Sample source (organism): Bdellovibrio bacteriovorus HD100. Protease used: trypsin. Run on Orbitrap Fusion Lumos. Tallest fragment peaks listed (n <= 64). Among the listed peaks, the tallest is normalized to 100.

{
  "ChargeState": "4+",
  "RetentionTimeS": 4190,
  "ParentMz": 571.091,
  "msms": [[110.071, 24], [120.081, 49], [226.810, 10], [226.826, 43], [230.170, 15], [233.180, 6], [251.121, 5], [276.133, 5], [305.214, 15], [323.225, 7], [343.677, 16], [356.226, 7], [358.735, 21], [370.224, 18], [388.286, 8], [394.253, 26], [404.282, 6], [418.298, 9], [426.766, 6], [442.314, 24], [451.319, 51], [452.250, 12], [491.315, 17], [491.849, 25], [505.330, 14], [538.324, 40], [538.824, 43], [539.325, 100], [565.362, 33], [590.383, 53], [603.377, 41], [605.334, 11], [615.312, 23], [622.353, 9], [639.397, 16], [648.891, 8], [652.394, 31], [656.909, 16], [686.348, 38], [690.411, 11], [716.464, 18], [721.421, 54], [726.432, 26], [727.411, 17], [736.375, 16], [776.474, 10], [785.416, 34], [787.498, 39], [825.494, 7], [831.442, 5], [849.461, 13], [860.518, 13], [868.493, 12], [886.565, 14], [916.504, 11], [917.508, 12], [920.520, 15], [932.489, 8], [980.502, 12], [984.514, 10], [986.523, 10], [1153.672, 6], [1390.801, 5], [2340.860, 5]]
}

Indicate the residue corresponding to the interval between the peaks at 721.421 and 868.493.
The separation is 147.072, consistent with phenylalanine (F) at residue mass 147.068.

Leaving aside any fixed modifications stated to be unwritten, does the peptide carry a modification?
Yes. The peptide carries the following: a TMTpro tag on the N-terminus, a TMTpro tag on K11 and a TMTpro tag on K12.

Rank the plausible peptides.
(tmtpro)-VSVMFTDNTVK(tmtpro)K(tmtpro) (firm)

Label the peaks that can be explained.
- b4, 721.421
- b3, 590.383
- y1, 451.319
- immonium F, 120.081
- y3^2, 491.849
- y2^2, 442.314
- b2, 491.315
- y6^2, 656.909
- tag ion, 305.214
- b5, 868.493
- b1, 404.282

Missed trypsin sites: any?
1, after K11.

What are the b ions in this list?
b1, b2, b3, b4 and b5.

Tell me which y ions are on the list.
y1, y2, y3 and y6.